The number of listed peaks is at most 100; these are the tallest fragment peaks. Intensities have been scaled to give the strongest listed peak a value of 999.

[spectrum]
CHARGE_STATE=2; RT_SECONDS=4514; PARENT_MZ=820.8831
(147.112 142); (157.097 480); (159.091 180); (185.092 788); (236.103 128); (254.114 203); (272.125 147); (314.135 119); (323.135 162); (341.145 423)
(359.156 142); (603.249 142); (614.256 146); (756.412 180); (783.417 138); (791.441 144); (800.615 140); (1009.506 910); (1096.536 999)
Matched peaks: 147.112 y1 | 783.417 y6 | 1009.506 y8 | 1096.536 y9 | 185.092 b2 | 272.125 b3 | 359.156 b4 | 254.114 b3-18 | 341.145 b4-18 | 614.256 b6-18 | 157.097 a2 | 314.135 internal SPE | 159.091 Imm-W
Suggested sequence: SPSSWSPEFNDFLK, very strong
Modifications: none
Monoisotopic mass: 1639.7518 Da
Backbone bonds with an ion: 7 of 13
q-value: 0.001
Neutral mass: 1639.752 Da
Order not fixed by the main ion series: S1-P2, P7-E8, F9-L13

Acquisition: Conditions of this sample: organism: Medusavirus; material: purified virus particles; extract: whole virion proteins, tryptic digest; genome: AP018495. Digestion: trypsin. Mass spectrometer: Q Exactive Plus.